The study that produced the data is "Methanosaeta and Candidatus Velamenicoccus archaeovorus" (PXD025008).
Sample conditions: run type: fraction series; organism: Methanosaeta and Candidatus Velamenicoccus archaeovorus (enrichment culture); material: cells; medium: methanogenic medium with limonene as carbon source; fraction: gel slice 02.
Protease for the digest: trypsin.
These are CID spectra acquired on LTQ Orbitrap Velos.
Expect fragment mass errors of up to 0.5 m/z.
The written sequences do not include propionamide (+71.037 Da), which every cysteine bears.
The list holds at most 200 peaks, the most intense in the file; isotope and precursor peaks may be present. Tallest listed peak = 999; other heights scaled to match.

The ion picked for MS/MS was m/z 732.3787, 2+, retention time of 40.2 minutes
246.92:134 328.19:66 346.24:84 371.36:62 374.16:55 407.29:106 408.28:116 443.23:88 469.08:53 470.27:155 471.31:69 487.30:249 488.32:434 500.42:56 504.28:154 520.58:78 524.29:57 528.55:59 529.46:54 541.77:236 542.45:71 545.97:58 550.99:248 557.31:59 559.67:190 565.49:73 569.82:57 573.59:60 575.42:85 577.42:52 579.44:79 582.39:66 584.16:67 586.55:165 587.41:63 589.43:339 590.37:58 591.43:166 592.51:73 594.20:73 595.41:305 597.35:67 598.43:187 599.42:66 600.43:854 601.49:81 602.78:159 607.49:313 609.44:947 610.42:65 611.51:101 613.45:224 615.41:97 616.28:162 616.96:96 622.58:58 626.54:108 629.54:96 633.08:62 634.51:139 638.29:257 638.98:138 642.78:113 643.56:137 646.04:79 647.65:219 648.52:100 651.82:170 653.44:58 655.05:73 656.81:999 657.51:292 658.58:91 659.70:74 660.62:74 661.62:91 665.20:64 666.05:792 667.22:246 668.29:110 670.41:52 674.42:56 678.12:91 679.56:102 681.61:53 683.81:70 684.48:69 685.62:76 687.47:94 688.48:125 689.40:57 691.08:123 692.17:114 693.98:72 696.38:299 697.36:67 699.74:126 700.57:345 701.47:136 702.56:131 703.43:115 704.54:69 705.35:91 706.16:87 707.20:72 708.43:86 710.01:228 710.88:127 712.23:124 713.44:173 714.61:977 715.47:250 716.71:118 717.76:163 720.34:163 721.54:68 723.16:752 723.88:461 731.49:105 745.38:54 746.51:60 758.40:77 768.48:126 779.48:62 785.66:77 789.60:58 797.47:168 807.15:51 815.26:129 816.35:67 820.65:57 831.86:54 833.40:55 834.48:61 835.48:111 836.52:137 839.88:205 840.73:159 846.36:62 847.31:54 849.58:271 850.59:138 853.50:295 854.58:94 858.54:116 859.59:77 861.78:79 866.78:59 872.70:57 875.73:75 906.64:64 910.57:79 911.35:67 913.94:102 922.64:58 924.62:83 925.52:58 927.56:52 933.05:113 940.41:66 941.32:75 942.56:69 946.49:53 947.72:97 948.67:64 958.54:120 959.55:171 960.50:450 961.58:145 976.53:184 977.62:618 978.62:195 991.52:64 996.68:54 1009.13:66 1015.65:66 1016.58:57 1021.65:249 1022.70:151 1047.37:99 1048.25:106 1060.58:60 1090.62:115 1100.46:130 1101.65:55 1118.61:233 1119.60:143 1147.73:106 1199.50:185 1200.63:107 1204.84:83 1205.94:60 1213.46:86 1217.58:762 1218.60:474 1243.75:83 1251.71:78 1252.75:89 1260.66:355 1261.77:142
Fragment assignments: 346.24 (a4), 374.16 (b4), 470.27 (b5-NH3), 487.30 (b5), 488.32 (y5), 589.43 (y6), 590.37 (y6 13C), 597.35 (b6-H2O), 598.43 (b6-NH3), 599.42 (b6-NH3 13C), 615.41 (b6), 684.48 (y7-H2O), 723.16 (precursor-H2O++), 745.38 (b7-NH3), 849.58 (y8), 850.59 (y8 13C), 958.54 (b9-H2O), 959.55 (b9-NH3 or y9-H2O), 976.53 (b9), 977.62 (y9), 978.62 (y9 13C), 1015.65 (b10-H2O), 1090.62 (y10), 1204.84 (y11), 1205.94 (y11 13C), 1260.66 (b12), 1261.77 (b12 13C)
Call: STANLQM(+15.99)LTGNLGK
Match probability: 0.99
Mods: oxidation on M7
Explained intensity: 17%
Cleavages seen: 7 of 13
Residues the ladder does not order: S1-A3, M7-L8, G10-L12, G13-K14